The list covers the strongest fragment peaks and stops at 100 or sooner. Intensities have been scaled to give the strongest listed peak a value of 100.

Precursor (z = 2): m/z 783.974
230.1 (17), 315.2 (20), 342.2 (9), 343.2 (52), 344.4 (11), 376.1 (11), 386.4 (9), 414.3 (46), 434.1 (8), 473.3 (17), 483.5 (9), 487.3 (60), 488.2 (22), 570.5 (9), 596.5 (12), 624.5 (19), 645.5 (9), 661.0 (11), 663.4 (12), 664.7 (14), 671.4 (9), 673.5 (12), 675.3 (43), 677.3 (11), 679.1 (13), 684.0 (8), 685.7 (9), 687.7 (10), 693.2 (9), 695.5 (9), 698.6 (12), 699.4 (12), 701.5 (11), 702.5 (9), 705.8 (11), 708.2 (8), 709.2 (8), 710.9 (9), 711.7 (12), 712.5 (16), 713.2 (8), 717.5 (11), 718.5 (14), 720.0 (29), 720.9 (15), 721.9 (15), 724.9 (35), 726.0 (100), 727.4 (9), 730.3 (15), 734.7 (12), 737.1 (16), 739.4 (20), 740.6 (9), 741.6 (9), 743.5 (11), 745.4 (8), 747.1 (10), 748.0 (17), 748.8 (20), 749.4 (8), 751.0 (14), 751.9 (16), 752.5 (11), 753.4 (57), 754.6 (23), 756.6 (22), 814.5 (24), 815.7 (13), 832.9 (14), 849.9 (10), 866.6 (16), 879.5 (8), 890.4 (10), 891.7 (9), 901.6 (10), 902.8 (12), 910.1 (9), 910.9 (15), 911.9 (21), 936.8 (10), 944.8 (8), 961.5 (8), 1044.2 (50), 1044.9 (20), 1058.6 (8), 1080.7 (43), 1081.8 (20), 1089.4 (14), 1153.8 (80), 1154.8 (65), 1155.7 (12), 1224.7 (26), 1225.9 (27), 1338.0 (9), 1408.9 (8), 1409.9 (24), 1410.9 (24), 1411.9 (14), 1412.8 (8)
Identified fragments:
ion	m/z
y11	1153.8
y11+i	1154.8
y5	487.3
b5	753.4
b1	343.2
b2	414.3
b8	1080.7
y12	1224.7
y8	814.5
b5+i	754.6
y5+i	488.2
a1	315.2
b8+i	1081.8
b4	624.5
b6	866.6
y7	701.5
a2	386.4
Proposed peptide: (+229.16)-LAPLELVDVAAAR (secure)
Modifications: a TMT 6/10/11-plex tag on the N-terminus
Elemental formula: C68[13C]4H124N17[15N]O20
Theoretical neutral mass: 1565.9344 Da
Intensity explained: 33%
Bonds covered: 6 of 12
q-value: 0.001
Species: Pelagomonas calceolata
Observed mass: 1565.933 Da
Residues whose order the peaks leave open: P3-L4, V7-D8, V9-R13

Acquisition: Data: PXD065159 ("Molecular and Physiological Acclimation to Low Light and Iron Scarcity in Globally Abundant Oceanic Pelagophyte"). The analysed material came from Pelagomonas calceolata. Experimental condition: strain: CCMP1756; material: cells; medium: Aquil synthetic seawater; mixed conditions: iron replete, deplete and resupply at high and low light, day and night, plus pooled reference; fraction: 4. Digestion protease: trypsin. Acquisition details: instrument LTQ Orbitrap Velos, fragmentation CID. Fragment masses are of low resolution, good to about 0.5 m/z.